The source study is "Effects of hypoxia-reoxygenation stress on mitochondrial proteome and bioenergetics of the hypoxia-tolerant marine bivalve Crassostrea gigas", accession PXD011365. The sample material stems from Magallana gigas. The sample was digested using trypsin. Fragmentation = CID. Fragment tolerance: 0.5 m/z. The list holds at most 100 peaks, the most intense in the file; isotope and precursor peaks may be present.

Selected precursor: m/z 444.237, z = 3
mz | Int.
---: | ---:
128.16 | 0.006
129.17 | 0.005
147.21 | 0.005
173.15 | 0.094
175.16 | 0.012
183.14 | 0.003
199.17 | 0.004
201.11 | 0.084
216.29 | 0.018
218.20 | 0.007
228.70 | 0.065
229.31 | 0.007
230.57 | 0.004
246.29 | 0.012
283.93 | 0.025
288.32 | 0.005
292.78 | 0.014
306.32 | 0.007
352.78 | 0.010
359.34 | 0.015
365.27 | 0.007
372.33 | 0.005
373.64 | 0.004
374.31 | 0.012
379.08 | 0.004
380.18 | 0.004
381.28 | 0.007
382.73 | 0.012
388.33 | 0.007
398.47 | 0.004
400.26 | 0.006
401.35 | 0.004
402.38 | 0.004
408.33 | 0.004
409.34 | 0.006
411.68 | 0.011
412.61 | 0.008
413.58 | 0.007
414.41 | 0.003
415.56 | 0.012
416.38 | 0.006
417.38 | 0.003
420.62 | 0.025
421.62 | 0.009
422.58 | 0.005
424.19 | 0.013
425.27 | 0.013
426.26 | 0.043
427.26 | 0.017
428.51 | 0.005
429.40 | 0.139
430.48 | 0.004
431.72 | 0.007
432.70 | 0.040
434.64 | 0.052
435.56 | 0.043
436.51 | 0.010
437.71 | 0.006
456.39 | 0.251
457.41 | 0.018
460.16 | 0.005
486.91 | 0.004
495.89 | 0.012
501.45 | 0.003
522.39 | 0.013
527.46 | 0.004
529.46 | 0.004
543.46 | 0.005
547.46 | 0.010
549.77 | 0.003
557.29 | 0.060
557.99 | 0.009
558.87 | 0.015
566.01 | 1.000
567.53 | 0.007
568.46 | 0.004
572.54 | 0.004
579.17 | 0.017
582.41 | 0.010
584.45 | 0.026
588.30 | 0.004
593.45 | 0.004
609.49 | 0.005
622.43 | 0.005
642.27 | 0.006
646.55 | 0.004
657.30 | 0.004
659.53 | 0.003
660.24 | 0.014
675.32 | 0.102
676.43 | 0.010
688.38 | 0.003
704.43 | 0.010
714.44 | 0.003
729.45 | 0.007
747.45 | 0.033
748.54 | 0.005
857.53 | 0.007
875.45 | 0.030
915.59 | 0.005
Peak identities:
y4	456.39
y4(2+)	228.70
y5 +Q	584.45
y10(2+)	566.01
b2 +SI	201.11
b7	747.45
b8 +Q	875.45
b8-H2O(2+)	429.40
a2	173.15
y4 M+1	457.41
b7 M+1	748.54
Possible peptides: {"SISKDSEQPLAR": "near certain"}
Mods: none
Theoretical neutral mass: 1329.6888 Da
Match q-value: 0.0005
Order taken from the database: S1-I2, S3-E7, P9-R12